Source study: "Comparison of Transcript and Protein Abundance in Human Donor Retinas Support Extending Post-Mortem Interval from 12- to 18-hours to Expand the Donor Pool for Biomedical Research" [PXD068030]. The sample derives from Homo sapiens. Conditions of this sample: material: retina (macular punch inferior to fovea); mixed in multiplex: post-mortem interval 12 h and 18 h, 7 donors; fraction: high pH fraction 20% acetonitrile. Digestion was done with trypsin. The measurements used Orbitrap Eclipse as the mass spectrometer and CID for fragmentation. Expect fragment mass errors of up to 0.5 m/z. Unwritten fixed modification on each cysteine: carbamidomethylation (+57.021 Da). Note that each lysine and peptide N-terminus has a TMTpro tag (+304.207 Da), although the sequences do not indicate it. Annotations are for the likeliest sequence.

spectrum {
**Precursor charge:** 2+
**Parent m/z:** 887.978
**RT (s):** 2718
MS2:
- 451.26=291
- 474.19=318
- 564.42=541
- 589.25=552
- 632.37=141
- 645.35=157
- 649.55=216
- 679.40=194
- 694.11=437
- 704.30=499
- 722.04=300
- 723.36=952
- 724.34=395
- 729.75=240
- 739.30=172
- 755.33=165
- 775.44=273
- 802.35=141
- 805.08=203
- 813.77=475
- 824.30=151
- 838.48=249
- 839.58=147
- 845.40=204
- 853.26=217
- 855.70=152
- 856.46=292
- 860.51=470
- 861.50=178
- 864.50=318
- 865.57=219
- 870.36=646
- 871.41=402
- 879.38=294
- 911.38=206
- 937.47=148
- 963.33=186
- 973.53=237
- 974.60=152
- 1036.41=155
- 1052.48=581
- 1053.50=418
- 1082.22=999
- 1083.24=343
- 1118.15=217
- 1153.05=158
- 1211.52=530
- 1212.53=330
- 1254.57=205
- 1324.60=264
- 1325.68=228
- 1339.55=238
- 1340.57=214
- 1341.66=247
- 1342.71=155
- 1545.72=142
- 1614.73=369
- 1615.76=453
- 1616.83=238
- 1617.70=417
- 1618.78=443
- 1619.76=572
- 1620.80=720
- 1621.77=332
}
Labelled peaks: 451.26 = y1 +K; 564.42 = y2 +I; 679.40 = y3 +D; 864.50 = y5 +GQ; 1254.57 = y8 +NFE; 1341.66 = y9 +S; 911.38 = b5; 1211.52 = b8 +GQD; 1324.60 = b9 +I; 865.57 = y5 isotope; 1212.53 = b8 isotope; 1325.68 = b9 isotope; 1342.71 = y9 isotope
Candidate: ESNFEGQDIK
Conf.: 0.90
Chemical formula: C65[13C]14H125N15[15N]4O26; Share of listed intensity explained: 18%; Bonds covered: 6 of 9; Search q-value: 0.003; Protein: Ankyrin-2 (ANK2, Q01484); Location: 2985-2994; Order not fixed by the main ion series: N3-E5, G6-Q7